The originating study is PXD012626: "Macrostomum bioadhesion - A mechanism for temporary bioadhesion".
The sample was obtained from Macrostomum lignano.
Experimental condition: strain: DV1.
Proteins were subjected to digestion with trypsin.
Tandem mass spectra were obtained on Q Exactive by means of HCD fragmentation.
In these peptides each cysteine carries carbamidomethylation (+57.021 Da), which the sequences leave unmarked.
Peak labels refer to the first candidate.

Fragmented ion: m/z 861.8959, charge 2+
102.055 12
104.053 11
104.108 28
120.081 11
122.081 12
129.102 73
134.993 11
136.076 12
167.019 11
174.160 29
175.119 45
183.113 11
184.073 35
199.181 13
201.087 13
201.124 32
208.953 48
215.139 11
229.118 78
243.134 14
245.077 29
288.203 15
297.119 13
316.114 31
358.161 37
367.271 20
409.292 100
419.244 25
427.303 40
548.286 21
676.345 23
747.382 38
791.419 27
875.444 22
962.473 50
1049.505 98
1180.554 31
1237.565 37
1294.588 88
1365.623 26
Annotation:
175.12,y1 +R
288.20,y2 +L
419.24,y3 +M
548.29,y4 +E
676.35,y5 +Q
747.38,y6 +A
875.44,y7 +Q
962.47,y8 +S
1049.51,y9 +S
1180.55,y10 +M
1237.57,y11 +G
1294.59,y12 +G
1365.62,y13 +A
229.12,b2 +LD
358.16,b3 +E
201.12,a2
201.09,internal EA
245.08,internal DE
316.11,internal DEA
102.06,immonium E
104.05,immonium M
Proposed sequence: LDEAGGMSSQAQEMLR
How sure: 99%
Close rivals: nothing close
Elemental formula: C68H115N21O27S2 | Theoretical neutral mass: 1721.7713 Da | Mass error: +3.5 ppm | Matched intensity: 59% | Backbone bonds with an ion: 14 of 15 | Measured neutral mass: 1721.777 Da | Residues whose order the peaks leave open: L1-D2